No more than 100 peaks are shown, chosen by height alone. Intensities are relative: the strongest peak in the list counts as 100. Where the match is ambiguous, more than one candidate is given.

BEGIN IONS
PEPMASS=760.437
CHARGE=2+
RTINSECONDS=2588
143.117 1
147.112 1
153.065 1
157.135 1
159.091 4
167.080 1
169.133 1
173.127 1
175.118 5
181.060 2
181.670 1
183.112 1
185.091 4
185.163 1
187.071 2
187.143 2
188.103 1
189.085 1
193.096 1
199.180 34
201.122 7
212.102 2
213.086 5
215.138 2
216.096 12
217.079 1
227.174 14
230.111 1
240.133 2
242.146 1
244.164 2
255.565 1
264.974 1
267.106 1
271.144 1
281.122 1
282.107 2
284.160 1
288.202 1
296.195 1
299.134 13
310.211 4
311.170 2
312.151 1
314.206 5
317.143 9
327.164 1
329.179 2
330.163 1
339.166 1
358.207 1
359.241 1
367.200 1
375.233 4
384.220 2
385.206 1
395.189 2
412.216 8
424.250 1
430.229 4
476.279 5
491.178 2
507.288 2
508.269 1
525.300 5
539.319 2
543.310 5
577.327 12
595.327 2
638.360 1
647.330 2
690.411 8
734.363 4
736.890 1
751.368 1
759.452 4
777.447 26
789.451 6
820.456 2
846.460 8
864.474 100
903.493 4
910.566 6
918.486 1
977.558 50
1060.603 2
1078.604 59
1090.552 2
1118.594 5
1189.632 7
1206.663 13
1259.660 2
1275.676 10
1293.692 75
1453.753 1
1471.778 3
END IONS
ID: LISQTISSLTTSLR, 99%
Formula: C65H118N18O23
Monoisotopic mass: 1518.8617 Da
Share of listed intensity explained: 82%
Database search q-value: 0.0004
Observed mass: 1518.859 Da
Fragment annotation:
- internal-IS-CO, 173.127
- y1, 175.118
- internal-IS-H2O, 183.112
- internal-TI-CO, 187.143
- internal-SQ-CO, 188.103
- internal-TS, 189.085
- a2, 199.180
- internal-IS, 201.122
- internal-QT-H2O, 212.102
- internal-TI, 215.138
- internal-SQ, 216.096
- b2, 227.174
- internal-QT, 230.111
- y2, 288.202
- b3-H2O, 296.195
- internal-SQT-H2O, 299.134
- internal-ISQ-H2O, 311.170
- b3, 314.206
- internal-SQT, 317.143
- internal-ISQ, 329.179
- y3-NH3, 358.207
- y3, 375.233
- b4-H2O, 424.250
- internal-ISQT, 430.229
- y4, 476.279
- b5-H2O, 525.300
- b5, 543.310
- y5, 577.327
- y11-NH3 2+, 595.327
- y6, 690.411
- y7, 777.447
- y8-H2O, 846.460
- y8, 864.474
- y9, 977.558
- y10-H2O, 1060.603
- y10, 1078.604
- y11-NH3, 1189.632
- y11, 1206.663
- y12-H2O, 1275.676
- y12, 1293.692

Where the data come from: Species: Arabidopsis thaliana. The study maps the protein interaction landscape of the plant SnRK1 kinase complex in Arabidopsis. This part holds affinity purification–mass spectrometry runs of GSrhino-tagged SnRK1 subunits and interactors, expressed in cell cultures or seedlings, with some experiments using DSP cross-linking or digitonin. The proteins underwent trypsin digestion.